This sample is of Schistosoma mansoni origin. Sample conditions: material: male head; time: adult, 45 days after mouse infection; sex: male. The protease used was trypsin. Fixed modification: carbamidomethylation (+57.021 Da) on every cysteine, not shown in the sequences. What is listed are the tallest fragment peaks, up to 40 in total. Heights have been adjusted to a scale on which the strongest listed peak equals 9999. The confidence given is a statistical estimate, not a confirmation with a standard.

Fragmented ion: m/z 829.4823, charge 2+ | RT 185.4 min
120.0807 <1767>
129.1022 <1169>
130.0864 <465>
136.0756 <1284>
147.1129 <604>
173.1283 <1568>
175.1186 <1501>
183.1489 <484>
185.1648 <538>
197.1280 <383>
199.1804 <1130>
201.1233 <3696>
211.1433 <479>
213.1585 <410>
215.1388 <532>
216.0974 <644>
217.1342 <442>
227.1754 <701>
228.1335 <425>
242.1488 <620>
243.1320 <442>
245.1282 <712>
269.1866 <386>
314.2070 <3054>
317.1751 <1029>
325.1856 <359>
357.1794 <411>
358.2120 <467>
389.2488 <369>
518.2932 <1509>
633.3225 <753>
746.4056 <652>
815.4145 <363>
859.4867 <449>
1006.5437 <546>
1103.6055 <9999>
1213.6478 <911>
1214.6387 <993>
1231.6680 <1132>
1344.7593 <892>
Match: SLLLQPFLLDETIR, 0.99
PTMs: none; Theoretical neutral mass: 1656.9451 Da; Precursor error: +3.0 ppm; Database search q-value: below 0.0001; Protein: Elongation factor Ts, mitochondrial (G4V8Y1); Position in protein: 269-282; Species: Schistosoma mansoni; Measured neutral mass: 1656.950 Da; Stretches of unproven order: S1-L2, T12-I13
What each peak is: y1+ (175.1186), y3+ (389.2488), y4+ (518.2932), y5+ (633.3225), y6+ (746.4056), y7+ (859.4867), y8+ (1006.5437), y9+ (1103.6055), y10+ (1231.6680), y11+ (1344.7593), b2+ (201.1233), b3+ (314.2070), y10-H2O+ (1213.6478), y10-NH3+ (1214.6387), a2+ (173.1283), internal TI-H2O (197.1280), internal LL-CO (199.1804), internal TI (215.1388), internal PF-CO (217.1342), internal LL (227.1754), internal LQ (242.1488), internal PF (245.1282), internal PFL (358.2120), imm F (120.0807)